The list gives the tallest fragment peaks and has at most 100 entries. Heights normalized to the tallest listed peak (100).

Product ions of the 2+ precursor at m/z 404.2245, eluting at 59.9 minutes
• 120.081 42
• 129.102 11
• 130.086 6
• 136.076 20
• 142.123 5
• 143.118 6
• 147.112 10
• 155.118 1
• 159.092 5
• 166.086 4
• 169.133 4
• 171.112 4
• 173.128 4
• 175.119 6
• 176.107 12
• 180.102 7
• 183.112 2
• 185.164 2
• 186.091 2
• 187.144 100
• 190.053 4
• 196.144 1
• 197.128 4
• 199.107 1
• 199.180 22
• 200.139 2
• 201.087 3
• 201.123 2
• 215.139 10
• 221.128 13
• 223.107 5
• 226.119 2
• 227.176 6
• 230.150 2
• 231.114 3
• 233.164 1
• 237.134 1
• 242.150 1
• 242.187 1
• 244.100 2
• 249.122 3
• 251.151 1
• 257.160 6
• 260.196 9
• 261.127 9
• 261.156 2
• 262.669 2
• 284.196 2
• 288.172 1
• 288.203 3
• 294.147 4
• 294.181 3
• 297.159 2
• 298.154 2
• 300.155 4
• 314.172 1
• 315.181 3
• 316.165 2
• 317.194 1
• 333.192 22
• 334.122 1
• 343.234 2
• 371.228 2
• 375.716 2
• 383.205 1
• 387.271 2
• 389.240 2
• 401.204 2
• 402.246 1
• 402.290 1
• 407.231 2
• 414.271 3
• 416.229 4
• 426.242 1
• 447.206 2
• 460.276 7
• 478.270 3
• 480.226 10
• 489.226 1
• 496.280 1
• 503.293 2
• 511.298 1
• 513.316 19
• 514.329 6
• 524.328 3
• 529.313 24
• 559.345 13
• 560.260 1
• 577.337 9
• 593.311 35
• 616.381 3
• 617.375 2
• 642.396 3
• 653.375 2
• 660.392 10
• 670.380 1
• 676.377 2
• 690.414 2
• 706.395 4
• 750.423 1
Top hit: TLASM(ox)LR
Probability: 85%
Could also be: n/a
PTMs: oxidation on M5
Molecular formula: C33H62N10O11S
Theoretical neutral mass: 806.4320 Da
Precursor error: +3.0 ppm
Backbone bonds with an ion: 4 of 6
Protein: Protein CIP2A (CIP2A, Q8TCG1)
Species: Homo sapiens
Observed mass: 806.434 Da
Peak identities: 175.119 [y1], 187.144 [a2], 197.128 [b2-H2O], 215.139 [b2], 288.203 [y2], 297.159 [y5++], 529.313 [y5-CH4SO], 593.311 [y5], 642.396 [y6-CH4SO], 706.395 [y6]
Apparently also in the isolation window: FTVAELK [z=2] - 147.112 [y1], 249.122 [b2], 260.196 [y2], 389.240 [y3], 460.276 [y4], 559.345 [y5], 660.392 [y6]

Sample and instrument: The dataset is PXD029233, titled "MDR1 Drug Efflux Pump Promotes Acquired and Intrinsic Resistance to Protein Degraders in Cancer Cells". Sampled organism(s): Homo sapiens. Recorded for this sample: strain: SUM159; material: cancer cells; resistance: MZ1-resistant; extract: total proteome. Proteins were cut into peptides with trypsin. MS/MS fragmentation: HCD.